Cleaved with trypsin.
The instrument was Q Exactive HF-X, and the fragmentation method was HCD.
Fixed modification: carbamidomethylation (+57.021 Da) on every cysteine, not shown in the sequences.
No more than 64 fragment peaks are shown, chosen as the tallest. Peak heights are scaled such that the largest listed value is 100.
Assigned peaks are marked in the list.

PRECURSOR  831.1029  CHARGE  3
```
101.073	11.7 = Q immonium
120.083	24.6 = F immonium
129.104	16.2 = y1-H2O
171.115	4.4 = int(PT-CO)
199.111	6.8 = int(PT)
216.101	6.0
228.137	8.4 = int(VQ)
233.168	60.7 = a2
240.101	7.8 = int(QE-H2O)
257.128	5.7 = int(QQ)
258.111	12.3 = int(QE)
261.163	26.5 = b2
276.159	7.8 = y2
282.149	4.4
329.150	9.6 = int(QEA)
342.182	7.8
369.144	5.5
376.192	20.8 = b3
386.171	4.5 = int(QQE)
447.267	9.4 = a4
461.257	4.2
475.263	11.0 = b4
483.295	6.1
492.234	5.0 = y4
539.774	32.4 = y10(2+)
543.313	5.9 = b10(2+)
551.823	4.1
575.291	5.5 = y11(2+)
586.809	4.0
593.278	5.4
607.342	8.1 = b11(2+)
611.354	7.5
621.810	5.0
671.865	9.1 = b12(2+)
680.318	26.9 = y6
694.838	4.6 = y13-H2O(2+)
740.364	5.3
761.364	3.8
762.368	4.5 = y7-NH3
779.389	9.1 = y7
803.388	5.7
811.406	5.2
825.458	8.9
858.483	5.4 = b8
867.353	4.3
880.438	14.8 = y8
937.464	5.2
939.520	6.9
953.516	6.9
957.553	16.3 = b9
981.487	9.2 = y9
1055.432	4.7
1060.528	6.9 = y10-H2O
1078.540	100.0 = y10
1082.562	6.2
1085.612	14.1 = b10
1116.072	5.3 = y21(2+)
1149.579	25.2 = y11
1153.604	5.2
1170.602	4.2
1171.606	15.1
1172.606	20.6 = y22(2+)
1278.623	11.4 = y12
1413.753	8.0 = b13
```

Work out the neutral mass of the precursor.
The value is 2490.287 Da, the product of (m/z − 1.00728) and 3.

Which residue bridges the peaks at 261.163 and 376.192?
Measured gap 115.029 versus residue mass 115.027: a match to aspartate (D).

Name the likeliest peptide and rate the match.
1) FIDVKPASVQQEAPTTVSTTDEK - 99%

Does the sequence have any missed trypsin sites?
No missed cleavages.

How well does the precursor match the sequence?
The expected m/z is 831.0903, making the error +15.2 ppm.